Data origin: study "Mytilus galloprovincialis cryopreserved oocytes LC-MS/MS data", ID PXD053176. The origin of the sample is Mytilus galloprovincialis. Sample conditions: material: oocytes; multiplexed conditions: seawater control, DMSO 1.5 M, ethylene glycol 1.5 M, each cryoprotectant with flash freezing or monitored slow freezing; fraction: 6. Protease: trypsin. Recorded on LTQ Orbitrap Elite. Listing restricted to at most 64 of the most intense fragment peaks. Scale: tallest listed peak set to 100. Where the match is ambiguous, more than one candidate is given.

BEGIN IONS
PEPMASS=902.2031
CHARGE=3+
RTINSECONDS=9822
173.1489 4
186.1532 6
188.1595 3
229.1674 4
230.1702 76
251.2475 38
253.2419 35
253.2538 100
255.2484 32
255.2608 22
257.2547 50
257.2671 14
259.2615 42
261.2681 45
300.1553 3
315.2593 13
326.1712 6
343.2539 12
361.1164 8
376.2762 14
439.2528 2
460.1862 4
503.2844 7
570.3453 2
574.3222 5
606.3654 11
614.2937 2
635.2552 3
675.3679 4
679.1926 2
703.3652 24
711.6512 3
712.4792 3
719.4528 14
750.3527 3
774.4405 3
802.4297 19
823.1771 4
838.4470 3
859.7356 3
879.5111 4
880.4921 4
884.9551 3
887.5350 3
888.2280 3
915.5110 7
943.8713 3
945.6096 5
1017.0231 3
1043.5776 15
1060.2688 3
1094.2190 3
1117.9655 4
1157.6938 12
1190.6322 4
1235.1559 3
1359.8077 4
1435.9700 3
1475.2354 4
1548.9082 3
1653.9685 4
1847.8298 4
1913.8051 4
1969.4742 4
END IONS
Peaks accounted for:
230.1702  intact tag
300.1553  int. AEV
315.2593  a1
326.1712  int. PDL
343.2539  b1
361.1164  int. C[+57.0215]AE
376.2762  y1
439.2528  int. PDLI
460.1862  int. C[+57.0215]AEV
503.2844  b2
570.3453  y8-H2O 2+
574.3222  b3
606.3654  y3
675.3679  a4
703.3652  b4
719.4528  y4
774.4405  a5
802.4297  b5
880.4921  b11 2+
915.5110  b6
945.6096  y6
1043.5776  b7
1157.6938  y8
1190.6322  b8
Match: [+229.1629]-IC[+57.0215]AEVIQFK[+229.1629]PDLIITEK[+229.1629]
Chance of being right: 99%
Modifications: a TMT 6/10/11-plex tag on the N-terminus, carbamidomethylation on C2, a TMT 6/10/11-plex tag on K9 and a TMT 6/10/11-plex tag on K17
Monoisotopic mass: 2703.5853 Da
Error: +0.8 ppm
Intensity explained: 36%
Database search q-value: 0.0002
Source protein: T-complex protein 1 subunit gamma (MGAL_10B045518, A0A8B6E7D7)
Species: Mytilus galloprovincialis
Precursor neutral mass: 2703.587 Da